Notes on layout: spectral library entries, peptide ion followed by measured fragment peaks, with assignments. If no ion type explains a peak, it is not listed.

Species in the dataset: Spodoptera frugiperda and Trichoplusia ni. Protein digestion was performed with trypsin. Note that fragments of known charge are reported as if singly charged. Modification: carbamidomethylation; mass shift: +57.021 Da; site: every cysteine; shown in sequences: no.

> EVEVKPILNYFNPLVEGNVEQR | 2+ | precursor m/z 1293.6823
358.160=100 [b3+]
1140.600=65 [y10+]
229.118=48 [b2+]
211.108=42 [b2-H2O+]
340.150=42 [b3-H2O+]
1678.818=39 [y14+]
201.123=35 [a2+]
702.352=34 [y6+]
1401.709=34 [y12+]
1254.639=28 [y11+]
831.395=28 [y7+]
1791.895=27 [y15+]
1564.775=24 [y13+]
228.170=23 [internal-VK]
303.177=22 [y2+]
2130.137=22 [y18+]
2586.351=16 [p+]
930.464=14 [y8+]
175.119=13 [y1+]
183.149=13 [internal-PI-CO]
211.143=13 [internal-PI]
457.228=10 [b4+]
324.228=9 [internal-PIL]
452.323=8 [internal-KPIL]
1985.017=8 [y17-NH3+]
339.239=8 [internal-KPI]
682.375=7 [b6+]
438.269=7 [internal-PILN]
429.235=6 [a4+]
432.220=5 [y3+]
1904.969=5 [y16+]
1043.544=4 [y9+]
601.332=4 [internal-PILNY]
136.076=4 [immonium Y]
341.216=4 [internal-ILN]
120.081=3 [immonium F]
1446.754=3 [b12+]
645.329=3 [y5+]
286.149=3 [y2-NH3+]
531.286=3 [y4+]
357.213=3 [internal-EVK]
795.462=3 [b7+]
330.166=3 [a3+]
1123.564=3 [y10-NH3+]
628.301=2 [y5-NH3+]
585.319=2 [b5+]
391.196=2 [internal-LNY]
1661.792=2 [y14-NH3+]
226.155=2 [internal-KP]
2002.033=2 [y17+]
1057.059=2 [y18-NH3++]
228.134=2 [internal-LN]
1237.618=2 [y11-NH3+]
158.093=2 [y1-NH3+]
777.457=1 [b7-H2O+]
Confidence in the match: very strong, 99%

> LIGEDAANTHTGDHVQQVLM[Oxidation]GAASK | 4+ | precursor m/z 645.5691
199.180=100 [a2+]
302.098=21 [internal-GED]
110.072=18 [immonium H]
147.113=18 [y1+]
129.102=17 [y1-H2O+]
227.175=17 [b2+]
234.145=15 [y2+]
433.242=11 [y5+]
130.086=10 [y1-NH3+]
305.182=10 [y3+]
1030.546=9 [y10-H2O+]
629.365=9 [y7-CH4SO+]
693.361=8 [y7+]
373.135=6 [internal-GEDA]
1031.517=5 [y10-NH3+]
1731.878=5 [y17-CH4SO+]
728.432=5 [y8-CH4SO+]
984.550=5 [y10-CH4SO+]
920.494=5 [y9+]
735.352=5 [b21+++]
792.430=5 [y8+]
1630.833=5 [y16-CH4SO+]
1980.951=5 [y19+]
1694.821=5 [y16+]
2353.086=5 [y23+]
1909.921=4 [y18+]
856.493=4 [y9-CH4SO+]
2289.076=4 [y23-CH4SO+]
216.133=4 [y2-H2O+]
1557.776=4 [y15+]
1048.545=4 [y10+]
580.274=4 [y6+]
300.156=4 [internal-IGE]
200.103=3 [internal-GAA]
376.219=3 [y4+]
Confidence in the match: very strong, 99%